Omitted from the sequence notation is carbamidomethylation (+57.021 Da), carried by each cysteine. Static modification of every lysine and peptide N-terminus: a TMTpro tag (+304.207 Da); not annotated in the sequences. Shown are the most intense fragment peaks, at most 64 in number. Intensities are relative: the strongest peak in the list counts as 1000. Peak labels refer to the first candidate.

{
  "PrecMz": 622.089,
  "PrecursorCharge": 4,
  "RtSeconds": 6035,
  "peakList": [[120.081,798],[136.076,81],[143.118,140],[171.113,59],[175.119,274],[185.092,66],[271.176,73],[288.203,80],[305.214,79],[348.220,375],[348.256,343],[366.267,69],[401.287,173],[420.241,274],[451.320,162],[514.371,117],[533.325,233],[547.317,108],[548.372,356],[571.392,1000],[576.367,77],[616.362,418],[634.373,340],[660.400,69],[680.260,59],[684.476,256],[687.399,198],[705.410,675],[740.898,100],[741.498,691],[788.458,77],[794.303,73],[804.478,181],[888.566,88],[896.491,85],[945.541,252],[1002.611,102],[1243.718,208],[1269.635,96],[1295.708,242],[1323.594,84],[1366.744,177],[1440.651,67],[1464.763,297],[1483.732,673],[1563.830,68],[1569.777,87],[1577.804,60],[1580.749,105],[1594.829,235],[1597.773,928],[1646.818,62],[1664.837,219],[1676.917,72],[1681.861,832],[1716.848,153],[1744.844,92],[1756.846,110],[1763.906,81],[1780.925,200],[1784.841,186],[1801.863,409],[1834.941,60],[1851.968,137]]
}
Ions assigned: 175.119 (y1 +R) | 288.203 (y2 +L) | 401.287 (y3 +L) | 514.371 (y4 +L) | 571.392 (y5 +G) | 684.476 (y6 +L) | 741.498 (y7 +G) | 888.566 (y8 +F) | 1002.611 (y9 +N) | 1295.708 (y12 +GVD(na)) | 1366.744 (y13 +A) | 740.898 (y14++ +N) | 1594.829 (y15 +N) | 1681.861 (y16 +S) | 1780.925 (y17 +V) | 1851.968 (y18 +A) | 420.241 (b1 +D) | 533.325 (b2 +L) | 634.373 (b3 +T) | 705.410 (b4 +A) | 804.478 (b5 +V) | 1483.732 (b12) | 1597.773 (b13 +N) | 1744.844 (b14 +F) | 1801.863 (b15 +G) | 271.176 (y2-NH3) | 1577.804 (y15-NH3) | 1664.837 (y16-NH3) | 1763.906 (y17-NH3) | 1834.941 (y18-NH3) | 616.362 (b3-H2O) | 687.399 (b4-H2O) | 1580.749 (b13-NH3) | 1784.841 (b15-NH3) | 1569.777 (a13) | 1716.848 (a14) | 143.118 (internal AV-CO) | 171.113 (internal AV) | 120.081 (immonium F) | 305.214 (tag ion)
Match: DLTAVSNNAGVDNFGLGLLLR and a sodium ion in place of a proton (+21.982 Da), position not fixed by the fragments, highly likely

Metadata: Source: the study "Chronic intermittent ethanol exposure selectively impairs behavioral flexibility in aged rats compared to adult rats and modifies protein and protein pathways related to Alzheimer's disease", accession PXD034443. The sample comes from Rattus norvegicus. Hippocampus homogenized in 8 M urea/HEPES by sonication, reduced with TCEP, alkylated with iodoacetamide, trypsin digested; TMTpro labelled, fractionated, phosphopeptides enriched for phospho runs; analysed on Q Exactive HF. Experimental condition: material: hippocampus; time: aged (70 weeks old at start); tmt mix: ethanol gavage and water gavage rats; fraction: 11. The proteins were cleaved with trypsin. Tandem mass spectra were obtained on Q Exactive HF.